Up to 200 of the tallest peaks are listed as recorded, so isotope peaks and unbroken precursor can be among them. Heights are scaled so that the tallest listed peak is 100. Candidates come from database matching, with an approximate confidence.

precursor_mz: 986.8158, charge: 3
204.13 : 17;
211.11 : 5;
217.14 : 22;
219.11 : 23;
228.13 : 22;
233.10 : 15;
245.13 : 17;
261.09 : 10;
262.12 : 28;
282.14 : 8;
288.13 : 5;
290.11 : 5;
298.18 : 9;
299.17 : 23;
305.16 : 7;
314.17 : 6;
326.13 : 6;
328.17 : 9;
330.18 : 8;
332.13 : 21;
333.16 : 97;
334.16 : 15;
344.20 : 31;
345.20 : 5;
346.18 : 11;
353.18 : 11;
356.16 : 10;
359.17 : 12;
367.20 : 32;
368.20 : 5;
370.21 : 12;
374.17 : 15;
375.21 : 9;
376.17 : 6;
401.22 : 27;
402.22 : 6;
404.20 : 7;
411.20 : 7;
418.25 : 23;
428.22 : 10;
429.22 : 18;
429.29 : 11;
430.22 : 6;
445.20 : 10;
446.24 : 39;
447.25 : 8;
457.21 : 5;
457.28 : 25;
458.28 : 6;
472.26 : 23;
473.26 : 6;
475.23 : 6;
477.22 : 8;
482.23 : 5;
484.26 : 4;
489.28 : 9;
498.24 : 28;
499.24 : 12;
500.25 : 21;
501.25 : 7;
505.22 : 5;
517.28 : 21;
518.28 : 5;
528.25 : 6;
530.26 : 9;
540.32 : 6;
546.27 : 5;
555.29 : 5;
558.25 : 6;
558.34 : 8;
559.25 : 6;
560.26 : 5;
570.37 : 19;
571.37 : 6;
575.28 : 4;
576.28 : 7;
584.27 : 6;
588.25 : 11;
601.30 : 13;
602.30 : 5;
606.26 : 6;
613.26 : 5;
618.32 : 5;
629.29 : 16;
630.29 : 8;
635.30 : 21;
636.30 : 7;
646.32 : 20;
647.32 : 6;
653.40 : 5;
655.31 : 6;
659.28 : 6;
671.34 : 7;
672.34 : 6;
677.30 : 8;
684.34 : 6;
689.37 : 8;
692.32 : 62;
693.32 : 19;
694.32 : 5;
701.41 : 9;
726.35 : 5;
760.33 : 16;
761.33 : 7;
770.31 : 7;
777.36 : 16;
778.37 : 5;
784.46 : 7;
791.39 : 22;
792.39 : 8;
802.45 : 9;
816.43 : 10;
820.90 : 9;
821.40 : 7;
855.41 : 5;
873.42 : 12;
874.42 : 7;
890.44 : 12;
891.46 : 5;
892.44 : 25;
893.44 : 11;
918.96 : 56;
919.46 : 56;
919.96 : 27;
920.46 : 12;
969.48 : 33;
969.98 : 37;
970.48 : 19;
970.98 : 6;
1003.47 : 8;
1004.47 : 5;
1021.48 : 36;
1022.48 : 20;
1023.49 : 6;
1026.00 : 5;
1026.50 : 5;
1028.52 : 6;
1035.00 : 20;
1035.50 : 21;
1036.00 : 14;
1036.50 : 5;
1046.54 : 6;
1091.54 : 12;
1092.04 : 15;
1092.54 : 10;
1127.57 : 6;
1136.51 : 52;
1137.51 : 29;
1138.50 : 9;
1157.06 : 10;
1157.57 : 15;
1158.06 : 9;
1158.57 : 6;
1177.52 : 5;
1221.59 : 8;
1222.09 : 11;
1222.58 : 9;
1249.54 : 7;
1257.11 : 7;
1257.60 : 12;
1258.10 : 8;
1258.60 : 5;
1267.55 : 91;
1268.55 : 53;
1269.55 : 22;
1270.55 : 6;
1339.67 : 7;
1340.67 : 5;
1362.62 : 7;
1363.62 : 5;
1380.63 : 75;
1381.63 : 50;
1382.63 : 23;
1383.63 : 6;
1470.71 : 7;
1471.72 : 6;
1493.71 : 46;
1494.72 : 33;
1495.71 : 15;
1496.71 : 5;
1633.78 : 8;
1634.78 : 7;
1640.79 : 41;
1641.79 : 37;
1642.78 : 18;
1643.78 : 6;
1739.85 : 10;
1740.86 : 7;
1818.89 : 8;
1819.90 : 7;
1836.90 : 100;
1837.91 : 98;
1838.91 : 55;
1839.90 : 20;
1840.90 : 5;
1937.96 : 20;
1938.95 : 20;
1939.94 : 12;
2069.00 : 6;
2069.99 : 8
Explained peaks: 204.13 -> y2 +GK, 367.20 -> y3 +Y, 498.24 -> y4 +M, 635.30 -> y5 +H, 692.32 -> y6 +G, 791.39 -> y7 +V, 892.44 -> y8 +T, 1136.51 -> y10 +DE, 1267.55 -> y11 +M, 1380.63 -> y12 +L, 1493.71 -> y13 +L, 1640.79 -> y14 +F, 820.90 -> y14++, 1739.85 -> y15 +V, 1836.90 -> y16 +P, 918.96 -> y16++, 969.48 -> y17++ +T, 2069.00 -> y18 +M, 1035.00 -> y18++, 1091.54 -> y19++ +L, 1157.06 -> y20++ +M, 1221.59 -> y21++ +E, 1257.11 -> y22++ +A, 219.11 -> b2 +AF, 333.16 -> b3 +N, 446.24 -> b4 +L, 517.28 -> b5 +A, 646.32 -> b6 +E, 777.36 -> b7 +M, 890.44 -> b8 +L, 1021.48 -> b9 +M, 1937.96 -> b17, 1249.54 -> y11-H2O, 1362.62 -> y12-H2O, 1818.89 -> y16-H2O, 1026.00 -> y18-H2O++, 429.22 -> b4-NH3, 500.25 -> b5-NH3, 629.29 -> b6-NH3, 760.33 -> b7-NH3, 873.42 -> b8-NH3, 1003.47 -> b9-H2O, 305.16 -> a3, 418.25 -> a4, 489.28 -> a5, 618.32 -> a6, 217.14 -> ML-CO internal, 228.13 -> NL internal, 233.10 -> MT internal, 245.13 -> ML internal, 261.09 -> EM internal, 262.12 -> FN internal, 298.18 -> TPV internal, 299.17 -> NLA internal, 314.17 -> LAE internal, 326.13 -> GHM internal, 328.17 -> LMT-H2O internal, 332.13 -> AEM internal, 344.20 -> PVF internal, 346.18 -> LMT internal, 356.16 -> EML-H2O internal, 374.17 -> EML internal, 428.22 -> NLAE internal, 457.28 -> PVFL internal, 477.22 -> MLMT internal, 505.22 -> EMLM internal, 570.37 -> PVFLL internal, 701.41 -> PVFLLM internal, 334.16 -> b3 iso1, 345.20 -> PVF internal iso1, 368.20 -> y3 iso1, 430.22 -> b4-NH3 iso1, 447.25 -> b4 iso1, 458.28 -> PVFL internal iso1, 499.24 -> y4 iso1, 518.28 -> b5 iso1, 571.37 -> PVFLL internal iso1, 630.29 -> b6-NH3 iso1, 636.30 -> y5 iso1, 647.32 -> b6 iso1, 693.32 -> y6 iso1, 694.32 -> y6 iso2, 761.33 -> b7-NH3 iso1, 778.37 -> b7 iso1, 792.39 -> y7 iso1, 821.40 -> y14++ iso1, 874.42 -> b8-NH3 iso1, 891.46 -> b8 iso1, 893.44 -> y8 iso1, 919.46 -> y16++ iso1, 919.96 -> y16++ iso2, 920.46 -> y16++ iso3, 969.98 -> y17++ iso1, 970.48 -> y17++ iso2, 970.98 -> y17++ iso3, 1004.47 -> b9-H2O iso1, 1022.48 -> b9 iso1, 1023.49 -> b9 iso2, 1026.50 -> y18-H2O++ iso1, 1035.50 -> y18++ iso1, 1036.00 -> y18++ iso2, 1036.50 -> y18++ iso3, 1092.04 -> y19++ iso1, 1092.54 -> y19++ iso2, 1137.51 -> y10 iso1, 1138.50 -> y10 iso2, 1157.57 -> y20++ iso1, 1158.06 -> y20++ iso2, 1158.57 -> y20++ iso3, 1257.60 -> y22++ iso1, 1258.10 -> y22++ iso2, 1258.60 -> y22++ iso3, 1268.55 -> y11 iso1, 1269.55 -> y11 iso2, 1270.55 -> y11 iso3, 1363.62 -> y12-H2O iso1, 1381.63 -> y12 iso1, 1382.63 -> y12 iso2, 1383.63 -> y12 iso3, 1494.72 -> y13 iso1, 1495.71 -> y13 iso2, 1496.71 -> y13 iso3, 1641.79 -> y14 iso1, 1642.78 -> y14 iso2, 1643.78 -> y14 iso3, 1740.86 -> y15 iso1, 1819.90 -> y16-H2O iso1, 1837.91 -> y16 iso1, 1838.91 -> y16 iso2, 1839.90 -> y16 iso3, 1938.95 -> b17 iso1, 1939.94 -> b17 iso2, 2069.99 -> y18 iso1
Assignment: AFNLAEMLMTPVFLLMDETVGHMYGK - 99%
Molecular formula: C134H208N30O37S4
Calculated mass: 2957.4200 Da
Mass error: +1.9 ppm
Cleavages seen: 23 of 25
Order not fixed by the main ion series: A1-F2, G25-K26

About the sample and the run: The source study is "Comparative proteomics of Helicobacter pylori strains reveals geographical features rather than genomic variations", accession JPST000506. Sample details: organism: Helicobacter pylori. Proteins were cut into peptides with trypsin.